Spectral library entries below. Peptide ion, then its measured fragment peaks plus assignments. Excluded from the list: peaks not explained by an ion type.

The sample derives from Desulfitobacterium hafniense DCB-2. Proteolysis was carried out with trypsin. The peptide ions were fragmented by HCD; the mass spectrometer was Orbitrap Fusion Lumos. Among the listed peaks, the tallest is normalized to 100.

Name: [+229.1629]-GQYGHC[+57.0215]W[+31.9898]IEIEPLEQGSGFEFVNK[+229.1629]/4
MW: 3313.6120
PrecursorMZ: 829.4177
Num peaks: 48
102.056 6 imm E
110.072 6 imm H
120.082 49 imm F
177.103 11 GF-CO internal
183.150 22 PL-CO internal
205.098 6 GF internal
211.145 18 PL internal
230.172 35 tag ion
243.136 9 IE internal
249.125 7 FE-CO internal
277.120 12 FE internal
340.189 17 IEP internal
376.279 32 y1
379.110 8 C[+57.0215]W[+31.9898] internal
386.704 7 b5++
415.254 8 b2
466.720 12 b6++
468.248 6 PLEQ internal
473.297 9 y2-NH3
490.323 81 y2
492.195 6 C[+57.0215]W[+31.9898]I internal
575.755 74 b7++
578.319 10 b3
589.392 46 y3
632.298 44 b8++
635.341 20 b4
696.820 100 b9++
736.462 42 y4
744.405 10 a5
753.362 27 b10++
753.863 30 b10++ iso1
772.400 25 b5
808.879 5 b11-H2O++
817.883 36 b11++
818.385 45 b11++ iso1
847.495 5 y5-H2O
865.505 22 y5
866.410 8 b12++
866.911 11 b12++ iso1
932.432 10 b6
1012.574 6 y6
1069.595 9 y7
1150.503 9 b7
1213.651 7 y9
1263.588 7 b8
1392.631 15 b9
1505.715 7 b10
1634.757 9 b11
Certainty: 0.90

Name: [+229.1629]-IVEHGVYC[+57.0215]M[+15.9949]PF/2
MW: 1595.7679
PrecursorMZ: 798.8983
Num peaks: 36
110.072 15 imm H
136.077 7 imm Y
195.089 3 HG internal
230.172 18 tag ion
263.141 42 y2
267.111 2 EH internal
294.158 2 HGV internal
308.076 3 C[+57.0215]M[+15.9949] internal
315.262 8 a1
324.103 4 YC[+57.0215] internal
343.257 15 b1
346.179 4 y3-CH4SO
383.230 100 b5++
392.167 3 y3-H2O
410.177 2 y3
414.331 2 a2
423.201 2 VEHG internal
432.765 36 b6++
442.327 14 b2
471.140 2 YC[+57.0215]M[+15.9949] internal
514.297 8 b7++
543.375 8 a3
571.370 48 b3
594.313 3 b8++
669.273 2 y5-CH4SO
680.434 9 a4
708.430 19 b4
737.453 3 a5
765.451 36 b5
766.897 5 parent-CH4SO++
836.525 11 a6
864.521 21 b6
999.588 5 a7
1027.585 10 b7
1159.620 5 a8
1187.617 5 b8
Certainty: 0.99

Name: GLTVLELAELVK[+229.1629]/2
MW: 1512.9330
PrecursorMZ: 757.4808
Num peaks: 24
102.056 21 imm E
143.119 18 a2
171.114 12 b2
230.172 37 tag ion
254.152 62 b3-H2O
272.163 31 b3
314.174 34 ELA internal
314.210 9 LTV internal
342.205 12 VLE internal
353.221 31 b4-H2O
356.221 10 LEL internal
371.232 10 b4
376.279 100 y1
427.259 8 LELA internal
443.218 8 ELAE internal
475.349 76 y2
588.434 49 y3
595.350 8 b6-H2O
699.466 9 y4-H2O
717.477 57 y4
788.515 74 y5
901.600 41 y6
1030.643 33 y7
1143.728 23 y8
Certainty: 0.99

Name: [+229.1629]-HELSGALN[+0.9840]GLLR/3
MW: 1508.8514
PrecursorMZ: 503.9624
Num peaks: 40
102.056 14 imm E
145.062 7 SG internal
158.094 5 y1-NH3
175.120 33 y1
184.120 8 b1++
201.125 4 LS internal
216.100 6 SGA internal
229.120 5 LN[+0.9840] internal
230.172 35 tag ion
248.642 26 b2++
258.147 5 LSG internal
271.179 18 y2-NH3
286.142 17 LN[+0.9840]G internal
288.205 9 y2
296.179 4 b3-H2O++
305.184 16 b3++
339.237 12 a1
339.696 16 b4-H2O++
348.701 11 b4++
367.233 75 b1
368.207 22 b5-H2O++
377.212 33 b5++
412.730 6 b6++
441.285 4 y4-NH3
458.312 100 y4
468.281 13 a2
496.276 96 b2
556.314 5 y5-NH3
573.340 78 y5
581.366 4 a3
609.361 20 b3
686.425 35 y6
696.394 10 b4
735.405 7 b5-H2O
753.415 33 b5
757.462 12 y7
796.458 14 a6
814.484 24 y8
824.453 21 b6
901.517 35 y9
Certainty: 0.99

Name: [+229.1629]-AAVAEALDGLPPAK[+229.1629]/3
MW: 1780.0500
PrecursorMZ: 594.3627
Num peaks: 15
230.172 37 tag ion
272.689 7 y3++
321.216 8 y4++
372.248 4 b2
376.279 100 y1
447.317 8 y2
471.317 7 b3
542.355 6 b4
544.371 14 y3
641.424 17 y4
671.399 14 b5
742.436 11 b6
970.548 4 b8
1027.570 5 b9
1028.573 5 b9 iso1
Certainty: 0.99

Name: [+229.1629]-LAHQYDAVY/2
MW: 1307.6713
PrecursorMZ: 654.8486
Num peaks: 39
101.072 15 imm Q
110.072 18 imm H
136.077 12 imm Y
182.083 4 y1
187.073 2 DA internal
209.105 2 AH internal
230.172 12 tag ion
251.105 2 YD-CO internal
264.137 3 QY-CO internal
266.127 3 HQ internal
279.100 7 YD internal
281.152 2 y2
292.131 2 QY internal
315.262 6 a1
331.205 2 b4-H2O++
331.698 1 b4-NH3++
337.165 2 AHQ internal
340.211 68 b4++
343.257 18 b1
350.138 4 YDA internal
386.300 7 a2
407.159 7 QYD internal
412.738 3 b5-H2O++
413.230 2 b5-NH3++
414.295 59 b2
421.744 10 b5++
470.251 2 b6-H2O++
470.744 28 b6-NH3++
479.258 100 b6++
506.263 5 b7-NH3++
514.777 7 b7++
523.360 21 a3
544.219 2 HQYD internal
551.355 83 b3
651.419 3 a4
679.415 13 b4
842.479 2 b5
957.507 12 b6
1028.544 3 b7
Certainty: 0.99